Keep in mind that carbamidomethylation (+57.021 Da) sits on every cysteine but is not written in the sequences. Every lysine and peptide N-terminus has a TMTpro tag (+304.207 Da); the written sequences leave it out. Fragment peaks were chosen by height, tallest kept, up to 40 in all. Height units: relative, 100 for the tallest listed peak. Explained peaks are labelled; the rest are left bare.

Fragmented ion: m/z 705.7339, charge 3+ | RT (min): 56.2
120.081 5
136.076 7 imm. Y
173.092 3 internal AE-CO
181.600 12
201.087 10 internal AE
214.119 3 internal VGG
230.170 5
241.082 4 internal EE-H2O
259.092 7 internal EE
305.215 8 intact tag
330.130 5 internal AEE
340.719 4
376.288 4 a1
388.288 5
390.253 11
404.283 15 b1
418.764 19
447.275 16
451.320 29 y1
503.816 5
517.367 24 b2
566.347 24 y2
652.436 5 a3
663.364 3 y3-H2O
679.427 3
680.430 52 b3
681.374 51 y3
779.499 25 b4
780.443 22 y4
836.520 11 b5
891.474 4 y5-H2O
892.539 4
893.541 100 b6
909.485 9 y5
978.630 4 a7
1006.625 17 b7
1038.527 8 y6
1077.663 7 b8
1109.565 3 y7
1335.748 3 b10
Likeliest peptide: VLYVGGLAEEVDDK (prob. 0.99)
PTMs: only the fixed ones
Theoretical neutral mass: 2114.1756 Da
Cleavages seen: 13 of 13
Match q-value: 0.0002
From protein: Peptidyl-prolyl cis-trans isomerase E (Ppie, Q9QZH3)
Position in protein: 7-20
Protein's organism: Mus musculus
Observed mass: 2114.180 Da
Residues the ladder does not order: none

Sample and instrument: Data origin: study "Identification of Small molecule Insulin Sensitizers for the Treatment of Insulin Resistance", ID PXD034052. Biological source: Mus musculus. Sample details: multiplex: pooled TMTpro-16plex channels of mixed experimental conditions. Protease for the digest: trypsin. The spectra come from Orbitrap Eclipse, and fragmentation was by HCD.